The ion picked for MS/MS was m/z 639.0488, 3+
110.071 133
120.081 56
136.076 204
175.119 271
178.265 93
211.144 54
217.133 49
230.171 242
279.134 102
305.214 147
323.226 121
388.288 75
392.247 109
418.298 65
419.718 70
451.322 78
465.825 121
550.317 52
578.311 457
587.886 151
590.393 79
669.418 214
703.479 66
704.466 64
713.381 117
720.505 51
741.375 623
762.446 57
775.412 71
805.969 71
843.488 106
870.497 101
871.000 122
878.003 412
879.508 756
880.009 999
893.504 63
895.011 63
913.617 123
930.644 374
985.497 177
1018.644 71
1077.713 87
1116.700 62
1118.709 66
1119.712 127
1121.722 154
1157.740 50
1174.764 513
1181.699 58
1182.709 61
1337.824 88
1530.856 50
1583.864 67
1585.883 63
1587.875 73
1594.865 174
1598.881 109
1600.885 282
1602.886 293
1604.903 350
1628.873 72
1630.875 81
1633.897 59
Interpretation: (+304.21)-SGEYPFPLIK(+304.21)R (0.99)
Mods: a TMTpro tag on the N-terminus and a TMTpro tag on K10 | Calculated mass: 1914.1224 Da | Precursor mass error: +1.1 ppm | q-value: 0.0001 | Protein match: Medium-chain specific acyl-CoA dehydrogenase, mitochondrial (Acadm, P45952) | Taxon: Mus musculus
Assignments:
ion	m/z
imm. F	120.081
imm. Y	136.076
y1	175.119
tag ion	305.214
b1	392.247
y5²⁺	465.825
a3	550.317
b3	578.311
y7²⁺	587.886
y2-NH3	590.393
y8²⁺	669.418
y3-NH3	703.479
a4	713.381
y3	720.505
b4	741.375
y10²⁺	762.446
y5-NH3	913.617
y5	930.644
b6	985.497
y6	1077.713
y7-NH3	1157.740
y7	1174.764
y8	1337.824

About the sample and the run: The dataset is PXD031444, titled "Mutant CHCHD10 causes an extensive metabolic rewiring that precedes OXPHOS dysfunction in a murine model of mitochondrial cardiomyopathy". Biological source: Mus musculus. Digestion was done with trypsin. Recorded with HCD fragmentation (instrument: Orbitrap Fusion Lumos).